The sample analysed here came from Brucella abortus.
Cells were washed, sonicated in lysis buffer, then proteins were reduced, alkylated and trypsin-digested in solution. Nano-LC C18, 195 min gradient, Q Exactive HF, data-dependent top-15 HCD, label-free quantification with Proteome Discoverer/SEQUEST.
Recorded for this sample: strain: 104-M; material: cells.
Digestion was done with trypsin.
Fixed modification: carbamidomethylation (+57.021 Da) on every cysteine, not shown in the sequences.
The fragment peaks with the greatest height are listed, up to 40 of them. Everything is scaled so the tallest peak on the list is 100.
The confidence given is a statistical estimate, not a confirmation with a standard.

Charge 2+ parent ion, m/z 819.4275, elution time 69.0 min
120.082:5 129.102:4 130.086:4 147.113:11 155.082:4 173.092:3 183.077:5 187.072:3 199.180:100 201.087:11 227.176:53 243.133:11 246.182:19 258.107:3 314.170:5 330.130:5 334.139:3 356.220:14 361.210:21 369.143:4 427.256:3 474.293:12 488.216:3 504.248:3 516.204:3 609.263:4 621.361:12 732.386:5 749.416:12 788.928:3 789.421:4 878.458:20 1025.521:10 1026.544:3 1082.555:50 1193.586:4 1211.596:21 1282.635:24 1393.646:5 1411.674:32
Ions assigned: 120.082 immonium F | 129.102 y1-H2O | 130.086 y1-NH3 | 147.113 y1 | 173.092 internal EA-CO | 183.077 internal EA-H2O | 187.072 internal EG | 199.180 a2 | 201.087 internal EA | 227.176 b2 | 243.133 internal IE | 246.182 y2 | 258.107 internal EQ | 314.170 internal IEA | 330.130 internal EAE | 334.139 internal EGF | 356.220 b3 | 361.210 y3 | 427.256 b4 | 474.293 y4 | 504.248 internal QFID | 621.361 y5 | 749.416 y6 | 878.458 y7 | 1025.521 y8 | 1082.555 y9 | 1193.586 y10-H2O | 1211.596 y10 | 1282.635 y11 | 1411.674 y12
Best match: LIEAEGFEQFIDVK [secure]
Mods: none; Calculated mass: 1636.8348 Da; Error: +3.4 ppm; Share of listed intensity explained: 93%; Cleavages seen: 12 of 13; Taxon: Brucella abortus; Precursor neutral mass: 1636.840 Da